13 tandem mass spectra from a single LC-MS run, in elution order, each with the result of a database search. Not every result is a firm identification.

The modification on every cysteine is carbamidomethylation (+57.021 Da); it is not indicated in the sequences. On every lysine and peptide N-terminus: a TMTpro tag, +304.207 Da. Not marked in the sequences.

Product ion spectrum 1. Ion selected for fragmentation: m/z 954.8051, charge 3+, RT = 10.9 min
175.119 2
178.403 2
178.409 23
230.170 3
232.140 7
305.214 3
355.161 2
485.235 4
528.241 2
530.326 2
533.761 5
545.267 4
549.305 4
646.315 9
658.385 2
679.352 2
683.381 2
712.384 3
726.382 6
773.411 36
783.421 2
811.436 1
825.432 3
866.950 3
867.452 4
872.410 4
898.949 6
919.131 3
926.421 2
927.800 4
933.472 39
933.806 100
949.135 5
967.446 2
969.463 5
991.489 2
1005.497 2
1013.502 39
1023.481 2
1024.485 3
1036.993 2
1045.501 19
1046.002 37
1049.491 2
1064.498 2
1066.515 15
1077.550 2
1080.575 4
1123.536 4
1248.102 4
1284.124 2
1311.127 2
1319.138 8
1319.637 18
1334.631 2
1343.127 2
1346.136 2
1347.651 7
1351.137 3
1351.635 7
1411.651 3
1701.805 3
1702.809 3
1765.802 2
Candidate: PQQDPARPQEPTM[Oxidation]PPPETPSEGR [99%]
PTMs: oxidation on M13 | Calculated mass: 2861.3939 Da | Explained intensity: 76% | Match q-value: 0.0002 | Protein match: Protein PML (PML, P29590) | Position in protein: 11-33
Interpreted peaks: 175.119 y(1) | 232.140 y(2) | 305.214 whole tag | 355.161 internal PQE | 485.235 y(9)++ | 528.241 y(5)-NH3 | 530.326 b(2) | 533.761 y(10)++ | 545.267 y(5) | 549.305 b(7)++ | 646.315 y(6) | 658.385 b(3) | 679.352 internal PARPQE | 726.382 b(10)++ | 773.411 b(4) | 825.432 b(12)++ | 872.410 y(8) | 898.949 b(13)++ | 933.472 prec-CH4SO+++ | 933.806 prec-CH4SO+++ 13C | 949.135 prec-NH3+++ | 969.463 y(9) | 1013.502 y(19)-CH4SO++ | 1036.993 y(19)-NH3++ | 1045.501 y(19)++ | 1046.002 y(19)++ 13C | 1049.491 y(10)-NH3 | 1066.515 y(10) | 1080.575 b(7)-NH3 | 1347.651 y(13)-CH4SO | 1411.651 y(13) | 1701.805 y(16)-CH4SO | 1702.809 y(16)-CH4SO 13C | 1765.802 y(16)

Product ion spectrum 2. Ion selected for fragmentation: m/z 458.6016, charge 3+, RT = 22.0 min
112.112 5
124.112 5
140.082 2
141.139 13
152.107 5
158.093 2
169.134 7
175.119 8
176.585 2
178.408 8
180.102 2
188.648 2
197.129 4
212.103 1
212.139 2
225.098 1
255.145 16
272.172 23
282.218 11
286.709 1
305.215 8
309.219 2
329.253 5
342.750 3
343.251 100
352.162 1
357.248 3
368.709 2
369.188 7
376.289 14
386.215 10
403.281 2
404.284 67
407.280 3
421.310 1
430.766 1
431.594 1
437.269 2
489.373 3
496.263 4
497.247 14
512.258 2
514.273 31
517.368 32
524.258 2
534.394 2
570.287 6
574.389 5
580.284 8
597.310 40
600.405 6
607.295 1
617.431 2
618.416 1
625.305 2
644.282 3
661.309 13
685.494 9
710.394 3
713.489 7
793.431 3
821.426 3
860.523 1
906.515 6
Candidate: VIT[Dehydrated]IM[Oxidation]QNPR [80%]
Interpreted peaks: 158.093 y(1)-NH3 | 169.134 internal IT[Dehydrated]-CO | 175.119 y(1) | 197.129 internal IT[Dehydrated] | 212.103 internal NP | 255.145 y(2)-NH3 | 272.172 y(2) | 305.215 whole tag | 369.188 y(3)-NH3 | 376.289 a(1) | 386.215 y(3) | 404.284 b(1) | 437.269 prec-CH4SO+++ | 489.373 a(2) | 496.263 y(4)-H2O | 497.247 y(4)-NH3 | 514.273 y(4) | 517.368 b(2) | 597.310 y(5)-CH4SO | 600.405 b(3) | 644.282 y(5)-NH3 | 661.309 y(5) | 685.494 a(4) | 710.394 y(6)-CH4SO | 713.489 b(4) | 793.431 y(7)-CH4SO | 860.523 b(5) | 906.515 y(8)-CH4SO

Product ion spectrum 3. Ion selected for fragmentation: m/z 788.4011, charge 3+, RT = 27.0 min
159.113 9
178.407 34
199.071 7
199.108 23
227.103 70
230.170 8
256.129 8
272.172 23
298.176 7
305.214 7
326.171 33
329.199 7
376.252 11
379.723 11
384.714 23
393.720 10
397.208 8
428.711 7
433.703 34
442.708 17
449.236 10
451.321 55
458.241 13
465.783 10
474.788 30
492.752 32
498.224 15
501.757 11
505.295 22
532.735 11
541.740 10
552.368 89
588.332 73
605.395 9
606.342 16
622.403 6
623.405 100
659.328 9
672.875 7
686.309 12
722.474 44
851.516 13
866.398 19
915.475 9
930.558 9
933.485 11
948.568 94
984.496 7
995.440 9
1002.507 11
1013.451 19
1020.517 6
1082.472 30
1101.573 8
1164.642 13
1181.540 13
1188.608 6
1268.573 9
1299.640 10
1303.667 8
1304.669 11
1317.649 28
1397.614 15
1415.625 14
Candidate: AET[Phospho]PTESVSEPEVATK [99%]
PTMs: phosphorylation on T3 | Calculated mass: 2362.1802 Da | Explained intensity: 70% | Protein match: DNA ligase 1 (LIG1, P18858) | Position in protein: 193-208
Interpreted peaks: 199.108 internal PT | 227.103 internal EP | 305.214 whole tag | 326.171 internal PEV | 376.252 b(1) | 397.208 internal PEVA | 451.321 y(1) | 465.783 y(6)-H2O++ | 474.788 y(6)++ | 505.295 b(2) | 552.368 y(2) | 588.332 b(3)-H3PO4 | 605.395 y(3)-H2O | 623.405 y(3) | 686.309 b(3) | 722.474 y(4) | 851.516 y(5) | 866.398 b(5)-H2O | 915.475 b(6)-H3PO4 | 930.558 y(6)-H2O | 948.568 y(6) | 995.440 b(6)-H2O | 1002.507 b(7)-H3PO4 | 1013.451 b(6) | 1082.472 b(7)-H2O | 1101.573 b(8)-H3PO4 | 1164.642 y(8) | 1181.540 b(8)-H2O | 1188.608 b(9)-H3PO4 | 1268.573 b(9)-H2O | 1317.649 b(10)-H3PO4 | 1397.614 b(10)-H2O | 1415.625 b(10)

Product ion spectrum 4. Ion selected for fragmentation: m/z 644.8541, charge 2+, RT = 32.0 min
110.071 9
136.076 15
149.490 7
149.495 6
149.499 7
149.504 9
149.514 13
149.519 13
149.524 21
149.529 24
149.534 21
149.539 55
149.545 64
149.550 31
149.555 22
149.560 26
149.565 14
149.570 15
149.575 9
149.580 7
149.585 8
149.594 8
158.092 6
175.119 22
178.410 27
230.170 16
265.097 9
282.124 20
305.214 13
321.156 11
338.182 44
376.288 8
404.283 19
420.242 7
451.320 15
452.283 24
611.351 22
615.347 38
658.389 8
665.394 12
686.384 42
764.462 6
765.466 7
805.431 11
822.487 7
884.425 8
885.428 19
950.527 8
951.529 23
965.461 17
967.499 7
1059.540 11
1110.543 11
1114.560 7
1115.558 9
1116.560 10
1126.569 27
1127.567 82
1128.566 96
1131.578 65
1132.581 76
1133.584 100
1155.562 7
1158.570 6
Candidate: VFNVGEYR selected as M+1 [75%]
Interpreted peaks: 136.076 immonium Y | 158.092 y(1)-NH3 | 175.119 y(1) | 305.214 whole tag | 321.156 y(2)-NH3 | 338.182 y(2) | 376.288 a(1) | 404.283 b(1) | 665.394 b(3) | 764.462 b(4) | 765.466 b(4) 13C | 884.425 y(7) | 885.428 y(7) 13C | 950.527 b(6) | 951.529 b(6) 13C

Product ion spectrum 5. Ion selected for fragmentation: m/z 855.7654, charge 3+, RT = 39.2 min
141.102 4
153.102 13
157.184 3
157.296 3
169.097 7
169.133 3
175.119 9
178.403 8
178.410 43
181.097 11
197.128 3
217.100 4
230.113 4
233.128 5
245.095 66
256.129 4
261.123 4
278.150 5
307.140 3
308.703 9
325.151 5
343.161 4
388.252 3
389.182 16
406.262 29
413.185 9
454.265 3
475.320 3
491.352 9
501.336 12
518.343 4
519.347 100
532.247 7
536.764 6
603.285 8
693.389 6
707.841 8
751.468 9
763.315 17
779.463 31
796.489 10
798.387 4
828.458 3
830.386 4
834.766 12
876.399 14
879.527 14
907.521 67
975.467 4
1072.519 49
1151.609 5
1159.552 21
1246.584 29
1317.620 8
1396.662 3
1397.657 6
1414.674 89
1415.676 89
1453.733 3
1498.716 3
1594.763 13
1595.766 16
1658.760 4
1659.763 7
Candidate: TIPYQPM[Oxidation]PASSPVICAGGQDR [95%]
PTMs: oxidation on M7 | Calculated mass: 2564.2688 Da | Explained intensity: 83% | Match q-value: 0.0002 | Protein match: Poly(rC)-binding protein 1 (PCBP1, Q15365) | Position in protein: 180-200
Interpreted peaks: 141.102 internal PA-CO | 169.097 internal PA | 169.133 internal PV-CO | 175.119 y(1) | 197.128 internal PV | 217.100 internal PM[Oxidation]-CO | 233.128 internal PY-CO | 245.095 internal PM[Oxidation] | 256.129 internal PAS | 261.123 internal PY | 343.161 internal PASS | 389.182 internal PYQ | 406.262 b(1) | 413.185 internal PM[Oxidation]PA | 491.352 a(2) | 501.336 b(2)-H2O | 519.347 b(2) | 532.247 y(5) | 536.764 y(10)++ | 603.285 y(6) | 707.841 y(14)++ | 751.468 a(4) | 763.315 y(7) | 779.463 b(4) | 876.399 y(8) | 879.527 a(5) | 907.521 b(5) | 975.467 y(9) | 1072.519 y(10) | 1151.609 b(7) | 1159.552 y(11) | 1246.584 y(12) | 1317.620 y(13) | 1396.662 y(14)-H2O | 1397.657 y(14)-NH3 | 1414.674 y(14) | 1415.676 y(14) 13C | 1594.763 y(16)-CH4SO | 1595.766 y(16)-CH4SO 13C | 1658.760 y(16) | 1659.763 y(16) 13C

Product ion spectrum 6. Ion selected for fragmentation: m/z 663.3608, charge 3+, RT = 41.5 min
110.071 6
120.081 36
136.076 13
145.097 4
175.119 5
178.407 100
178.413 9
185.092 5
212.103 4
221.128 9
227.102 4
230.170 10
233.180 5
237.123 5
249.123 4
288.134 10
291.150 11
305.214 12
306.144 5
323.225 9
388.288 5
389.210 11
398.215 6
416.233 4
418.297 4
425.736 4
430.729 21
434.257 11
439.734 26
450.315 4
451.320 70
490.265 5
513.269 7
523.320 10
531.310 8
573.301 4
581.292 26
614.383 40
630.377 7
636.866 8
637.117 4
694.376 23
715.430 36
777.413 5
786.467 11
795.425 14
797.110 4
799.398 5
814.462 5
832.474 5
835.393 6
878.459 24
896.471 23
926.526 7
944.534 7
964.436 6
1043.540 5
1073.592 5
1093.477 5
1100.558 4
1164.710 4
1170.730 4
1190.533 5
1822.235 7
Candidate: EM[Oxidation]LTTFGTATYK selected as M+1 [99%]
PTMs: oxidation on M2 | Calculated mass: 1986.0629 Da | Explained intensity: 53% | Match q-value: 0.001 | Protein match: E3 ubiquitin-protein ligase UBR2 (UBR2, Q8IWV8) | Position in protein: 1303-1314
Interpreted peaks: 120.081 immonium F | 136.076 immonium Y | 221.128 internal TF-CO | 249.123 internal TF | 288.134 internal TFG-H2O | 305.214 whole tag | 306.144 internal TFG | 434.257 b(1) | 451.320 y(1) | 581.292 b(2) | 614.383 y(2) | 630.377 b(3)-CH4SO | 694.376 b(3) | 715.430 y(3) | 777.413 y(11)++ | 786.467 y(4) | 795.425 b(4) | 832.474 b(5)-CH4SO | 878.459 b(5)-H2O | 896.471 b(5) | 926.526 y(6)-H2O | 944.534 y(6) | 1043.540 b(6) | 1073.592 y(7)-H2O | 1100.558 b(7)

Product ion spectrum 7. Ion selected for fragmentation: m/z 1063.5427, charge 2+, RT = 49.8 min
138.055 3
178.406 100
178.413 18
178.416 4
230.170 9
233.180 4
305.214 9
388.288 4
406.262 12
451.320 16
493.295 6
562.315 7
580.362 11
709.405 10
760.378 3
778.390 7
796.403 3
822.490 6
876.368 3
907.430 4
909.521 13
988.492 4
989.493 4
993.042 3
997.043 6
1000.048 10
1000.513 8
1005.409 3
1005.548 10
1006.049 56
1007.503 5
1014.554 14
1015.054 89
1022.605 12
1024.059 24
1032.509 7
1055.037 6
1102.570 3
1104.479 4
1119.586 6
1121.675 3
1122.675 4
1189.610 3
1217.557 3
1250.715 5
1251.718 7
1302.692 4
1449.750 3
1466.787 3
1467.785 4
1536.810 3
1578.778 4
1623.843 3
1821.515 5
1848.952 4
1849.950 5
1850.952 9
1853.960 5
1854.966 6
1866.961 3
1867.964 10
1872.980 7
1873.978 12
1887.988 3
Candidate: TSS[Phospho]TDEVLSLEEK [95%]
PTMs: phosphorylation on S3 | Calculated mass: 2125.0689 Da | Explained intensity: 28% | Protein match: Isoform E47 of Transcription factor E2-alpha (TCF3, P15923-2) | Position in protein: 528-540
Interpreted peaks: 305.214 whole tag | 406.262 b(1) | 451.320 y(1) | 493.295 b(2) | 562.315 b(3)-H3PO4 | 580.362 y(2) | 709.405 y(3) | 778.390 b(5)-H3PO4 | 822.490 y(4) | 876.368 b(5) | 907.430 b(6)-H3PO4 | 909.521 y(5) | 1005.409 b(6) | 1014.554 prec-H3PO4++ | 1022.605 y(6) | 1055.037 prec-NH3++ | 1104.479 b(7) | 1119.586 b(8)-H3PO4 | 1121.675 y(7) | 1122.675 y(7) 13C | 1217.557 b(8) | 1250.715 y(8) | 1251.718 y(8) 13C | 1466.787 y(10) | 1467.785 y(10) 13C

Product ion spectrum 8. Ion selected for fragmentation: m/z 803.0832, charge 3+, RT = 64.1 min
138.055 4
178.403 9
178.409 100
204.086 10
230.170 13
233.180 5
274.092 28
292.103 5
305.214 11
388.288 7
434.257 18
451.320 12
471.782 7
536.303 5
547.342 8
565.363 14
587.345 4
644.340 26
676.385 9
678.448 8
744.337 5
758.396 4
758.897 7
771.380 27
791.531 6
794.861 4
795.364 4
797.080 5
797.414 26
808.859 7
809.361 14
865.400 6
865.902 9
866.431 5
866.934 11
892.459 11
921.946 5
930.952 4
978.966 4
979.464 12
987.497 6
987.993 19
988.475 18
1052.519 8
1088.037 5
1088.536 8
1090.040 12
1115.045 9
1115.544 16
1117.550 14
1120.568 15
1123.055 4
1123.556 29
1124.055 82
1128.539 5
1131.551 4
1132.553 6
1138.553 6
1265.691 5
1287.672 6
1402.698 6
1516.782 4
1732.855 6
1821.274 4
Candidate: EIESEIDSEEELINK and a sodium ion in place of a proton (+21.982 Da), position not fixed by the fragments [90%]
Protein match: DNA replication licensing factor MCM6 (MCM6, Q14566) | Position in protein: 755-769
Interpreted peaks: 305.214 whole tag | 434.257 b(1) | 451.320 y(1) | 471.782 y(5)++ | 536.303 y(6)++ | 547.342 b(2) | 565.363 y(2) | 644.340 y(8)++ | 676.385 b(3) | 678.448 y(3) | 758.396 y(10)++ | 758.897 y(10)++ 13C | 791.531 y(4) | 797.080 prec-H2O+++ | 797.414 prec-NH3+++ | 866.431 y(12)++ | 866.934 y(12)++ 13C | 892.459 b(5) | 921.946 y(13)-H2O++ | 930.952 y(13)++ | 987.497 y(14)++ | 1120.568 b(7) | 1287.672 y(8) | 1402.698 y(9)

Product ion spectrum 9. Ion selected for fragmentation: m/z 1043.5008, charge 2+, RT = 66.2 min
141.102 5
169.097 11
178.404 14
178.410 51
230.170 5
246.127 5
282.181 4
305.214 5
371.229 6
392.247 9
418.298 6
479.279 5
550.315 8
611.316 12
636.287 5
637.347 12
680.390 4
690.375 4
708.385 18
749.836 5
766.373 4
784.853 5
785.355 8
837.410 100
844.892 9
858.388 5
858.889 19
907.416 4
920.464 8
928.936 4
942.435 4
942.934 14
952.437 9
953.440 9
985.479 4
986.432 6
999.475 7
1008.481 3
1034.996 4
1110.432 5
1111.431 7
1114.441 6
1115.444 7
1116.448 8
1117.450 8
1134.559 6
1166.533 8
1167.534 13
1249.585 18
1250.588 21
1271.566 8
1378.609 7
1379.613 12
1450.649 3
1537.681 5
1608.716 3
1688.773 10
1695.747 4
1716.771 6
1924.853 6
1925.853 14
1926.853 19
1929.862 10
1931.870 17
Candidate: SSASAPDVDDPEAFPALA, carrying a sodium ion in place of a proton (+21.982 Da) at an undetermined site [90%]
Protein match: SERPINE1 mRNA-binding protein 1 (SERBP1, Q8NC51) | Position in protein: 391-408
Interpreted peaks: 282.181 internal PAL | 305.214 whole tag | 371.229 y(4) | 392.247 b(1) | 479.279 b(2) | 550.315 b(3) | 637.347 b(4) | 680.390 a(5) | 690.375 b(5)-H2O | 708.385 b(5) | 837.410 y(8) | 920.464 b(7) | 952.437 y(9) | 953.440 y(9) 13C | 1134.559 b(9) | 1166.533 y(11) | 1249.585 b(10) | 1250.588 b(10) 13C | 1378.609 y(13) | 1379.613 y(13) 13C

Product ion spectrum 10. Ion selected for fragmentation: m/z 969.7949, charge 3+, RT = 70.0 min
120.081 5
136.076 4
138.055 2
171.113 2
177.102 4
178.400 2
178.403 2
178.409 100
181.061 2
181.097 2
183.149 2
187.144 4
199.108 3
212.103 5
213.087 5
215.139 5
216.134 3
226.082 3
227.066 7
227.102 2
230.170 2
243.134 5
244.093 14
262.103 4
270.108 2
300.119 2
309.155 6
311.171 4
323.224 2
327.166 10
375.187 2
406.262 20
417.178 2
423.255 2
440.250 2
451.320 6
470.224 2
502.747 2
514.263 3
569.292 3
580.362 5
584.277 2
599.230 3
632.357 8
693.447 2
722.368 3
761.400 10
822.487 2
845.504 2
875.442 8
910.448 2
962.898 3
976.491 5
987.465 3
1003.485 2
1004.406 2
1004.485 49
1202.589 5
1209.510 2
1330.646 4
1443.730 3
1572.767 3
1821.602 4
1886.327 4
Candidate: TPEENEPTQLEGGPDSLGFETLEN [90%]
PTMs: only the fixed ones | Calculated mass: 2906.3630 Da | Explained intensity: 45% | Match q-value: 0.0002 | Protein match: N-acetylglucosamine-1-phosphotransferase subunit gamma (GNPTG, Q9UJJ9) | Position in protein: 221-244
Interpreted peaks: 120.081 immonium F | 212.103 internal GGP | 244.093 y(2)-H2O | 262.103 y(2) | 270.108 internal GPD | 300.119 internal PDS | 309.155 internal PTQ-H2O | 327.166 internal PTQ | 375.187 y(3) | 406.262 b(1) | 440.250 internal PTQL | 470.224 internal PDSLG | 569.292 internal PTQLE | 599.230 internal PEENE | 632.357 b(3) | 761.400 b(4) | 875.442 b(5) | 976.491 a(6) | 987.465 b(6)-NH3 | 1004.485 b(6) | 1202.589 b(8) | 1330.646 b(9) | 1443.730 b(10) | 1572.767 b(11)

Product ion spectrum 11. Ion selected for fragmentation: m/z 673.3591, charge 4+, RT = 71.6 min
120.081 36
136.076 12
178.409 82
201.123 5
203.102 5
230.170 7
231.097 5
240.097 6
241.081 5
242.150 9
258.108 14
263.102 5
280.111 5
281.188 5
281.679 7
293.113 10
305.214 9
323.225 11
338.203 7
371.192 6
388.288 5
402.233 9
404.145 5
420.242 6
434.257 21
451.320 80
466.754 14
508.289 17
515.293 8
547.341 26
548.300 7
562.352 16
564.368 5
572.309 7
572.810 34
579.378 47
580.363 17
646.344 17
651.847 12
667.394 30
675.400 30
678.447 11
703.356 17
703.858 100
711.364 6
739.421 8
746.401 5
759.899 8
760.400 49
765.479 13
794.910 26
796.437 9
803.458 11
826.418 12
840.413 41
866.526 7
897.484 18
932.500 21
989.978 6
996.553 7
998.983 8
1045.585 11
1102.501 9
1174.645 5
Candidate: ELQQELQEYEVVTESEK selected as M+1 [99%]
PTMs: only the fixed ones | Calculated mass: 2688.3991 Da | Explained intensity: 31% | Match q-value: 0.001 | Protein match: Synapse-associated protein 1 (SYAP1, Q96A49) | Position in protein: 319-335
Interpreted peaks: 136.076 immonium Y | 281.679 y(2)-H2O++ | 305.214 whole tag | 371.192 internal QEL | 434.257 b(1) | 451.320 y(1) | 547.341 b(2) | 562.352 y(2)-H2O | 580.363 y(2) | 667.394 y(3) | 675.400 b(3) | 796.437 y(4) | 803.458 b(4) | 897.484 y(5) | 932.500 b(5) | 996.553 y(6) | 1045.585 b(6)

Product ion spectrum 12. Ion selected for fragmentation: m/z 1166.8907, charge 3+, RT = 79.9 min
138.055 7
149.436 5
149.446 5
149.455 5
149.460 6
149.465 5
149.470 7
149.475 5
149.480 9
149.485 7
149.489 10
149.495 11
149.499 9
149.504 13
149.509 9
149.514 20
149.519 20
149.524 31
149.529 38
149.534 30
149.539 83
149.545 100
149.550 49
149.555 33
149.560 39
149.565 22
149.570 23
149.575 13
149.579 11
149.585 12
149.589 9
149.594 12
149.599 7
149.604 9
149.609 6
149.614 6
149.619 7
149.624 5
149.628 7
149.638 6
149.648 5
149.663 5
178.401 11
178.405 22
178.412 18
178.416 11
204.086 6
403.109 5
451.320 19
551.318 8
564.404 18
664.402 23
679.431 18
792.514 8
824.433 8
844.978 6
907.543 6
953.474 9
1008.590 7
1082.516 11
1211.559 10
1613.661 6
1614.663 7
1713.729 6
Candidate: M[Oxidation]VICEEEGDDDVIADDGFGTTDIDLK selected as M+2 [99%]
PTMs: oxidation on M1 | Calculated mass: 3495.6406 Da | Explained intensity: 16% | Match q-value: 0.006 | Protein match: Protein capicua homolog (CIC, Q96RK0) | Position in protein: 1350-1375
Interpreted peaks: 451.320 y(1) | 551.318 b(2) | 564.404 y(2) | 664.402 b(3) | 679.431 y(3) | 792.514 y(4) | 824.433 b(4) | 907.543 y(5) | 953.474 b(5) | 1008.590 y(6) | 1082.516 b(6) | 1211.559 b(7) | 1613.661 b(11) | 1614.663 b(11) 13C

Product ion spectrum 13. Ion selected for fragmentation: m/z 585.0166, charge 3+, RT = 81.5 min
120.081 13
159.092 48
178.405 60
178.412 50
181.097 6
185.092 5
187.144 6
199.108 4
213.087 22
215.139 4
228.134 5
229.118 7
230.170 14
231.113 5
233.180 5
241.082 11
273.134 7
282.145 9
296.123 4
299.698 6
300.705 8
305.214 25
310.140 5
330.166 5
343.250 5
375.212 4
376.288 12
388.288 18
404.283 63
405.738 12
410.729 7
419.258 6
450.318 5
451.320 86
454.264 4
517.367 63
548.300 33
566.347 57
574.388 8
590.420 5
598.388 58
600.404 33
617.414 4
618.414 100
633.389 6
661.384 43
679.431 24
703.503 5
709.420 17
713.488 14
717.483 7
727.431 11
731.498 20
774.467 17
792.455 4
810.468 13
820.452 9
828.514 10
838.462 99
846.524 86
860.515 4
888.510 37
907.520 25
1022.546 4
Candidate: VLTIDPT[Dehydrated]EFK [85%]; or VLTIDPTE[Dehydrated]FK [5%]
PTMs: dehydration on T7 | Calculated mass: 1752.0319 Da | Explained intensity: 55% | Protein match: Coatomer subunit alpha (COPA, P53621) | Position in protein: 589-598
Interpreted peaks, taking the likeliest candidate: 120.081 immonium F | 181.097 internal PT[Dehydrated] | 185.092 internal DP-CO | 187.144 internal LT-CO | 213.087 internal DP | 215.139 internal LT | 229.118 internal ID | 296.123 internal DPT[Dehydrated] | 299.698 y(2)++ | 305.214 whole tag | 310.140 internal PT[Dehydrated]E | 330.166 internal TID | 376.288 a(1) | 404.283 b(1) | 405.738 y(4)++ | 451.320 y(1) | 454.264 y(5)++ | 517.367 b(2) | 590.420 a(3) | 598.388 y(2) | 600.404 b(3)-H2O | 618.414 b(3) | 703.503 a(4) | 709.420 y(3)-H2O | 713.488 b(4)-H2O | 727.431 y(3) | 731.498 b(4) | 792.455 y(4)-H2O | 810.468 y(4) | 828.514 b(5)-H2O | 846.524 b(5) | 907.520 y(5) | 1022.546 y(6)

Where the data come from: Sample from Homo sapiens. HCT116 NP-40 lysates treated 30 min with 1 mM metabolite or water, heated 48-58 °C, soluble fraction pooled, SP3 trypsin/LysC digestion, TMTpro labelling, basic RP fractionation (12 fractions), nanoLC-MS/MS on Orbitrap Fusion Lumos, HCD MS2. The sample: strain: HCT116; material: cell lysate; extract: soluble fraction after 48-58 °C heat gradient; multiplexed treatments: water control, O-acetyl-ADP-ribose, ADP-ribose, nicotinamide, NAD, AMP (1 mM each). The digesting enzyme was trypsin. The peptide ions were fragmented by HCD; the mass spectrometer was Orbitrap Fusion Lumos.